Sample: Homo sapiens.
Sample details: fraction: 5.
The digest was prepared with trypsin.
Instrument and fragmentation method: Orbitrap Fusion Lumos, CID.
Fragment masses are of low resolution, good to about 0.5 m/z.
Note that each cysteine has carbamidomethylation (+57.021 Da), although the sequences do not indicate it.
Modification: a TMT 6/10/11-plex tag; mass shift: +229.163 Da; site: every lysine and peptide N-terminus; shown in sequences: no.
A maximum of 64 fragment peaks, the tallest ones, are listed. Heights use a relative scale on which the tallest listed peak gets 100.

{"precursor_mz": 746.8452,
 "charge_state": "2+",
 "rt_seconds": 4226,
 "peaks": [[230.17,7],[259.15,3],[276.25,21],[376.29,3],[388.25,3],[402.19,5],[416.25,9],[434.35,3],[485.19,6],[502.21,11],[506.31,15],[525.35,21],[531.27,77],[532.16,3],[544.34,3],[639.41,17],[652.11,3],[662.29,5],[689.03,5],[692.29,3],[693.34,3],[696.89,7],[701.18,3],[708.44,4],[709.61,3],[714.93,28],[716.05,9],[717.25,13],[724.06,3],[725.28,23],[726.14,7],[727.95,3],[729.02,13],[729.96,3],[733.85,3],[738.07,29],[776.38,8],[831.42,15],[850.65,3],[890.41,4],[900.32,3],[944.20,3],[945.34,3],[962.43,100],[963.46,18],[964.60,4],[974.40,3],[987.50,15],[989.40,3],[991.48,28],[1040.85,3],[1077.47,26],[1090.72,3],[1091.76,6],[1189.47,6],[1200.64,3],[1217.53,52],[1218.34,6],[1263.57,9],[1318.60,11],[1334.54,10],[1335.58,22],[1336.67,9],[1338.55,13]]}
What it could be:
  WDWNCPETR (99%)
Modified residues: only the fixed ones
Formula: C63[13C]4H94N17[15N]O19S
Mass error: -0.6 ppm
Matched intensity: 59%
Bond coverage: 7 of 8
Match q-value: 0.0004
Protein match: Probable ATP-dependent RNA helicase DHX34 (DHX34, Q14147)
Position in protein: 28-36
Neutral mass: 1491.676 Da
Order taken from the database: P6-E7
Peak labels: 276.25 is y2 | 502.21 is y4 | 662.29 is y5 | 776.38 is y6 | 962.43 is y7 | 1077.47 is y8 | 416.25 is b1 | 531.27 is b2 | 717.25 is b3 | 831.42 is b4 | 991.48 is b5 | 1217.53 is b7 | 1318.60 is b8 | 259.15 is y2-NH3 | 485.19 is y4-NH3 | 945.34 is y7-NH3 | 974.40 is b5-NH3 | 1200.64 is b7-NH3 | 738.07 is parent-H2O^2 | 532.16 is b2+i | 963.46 is y7+i | 1218.34 is b7+i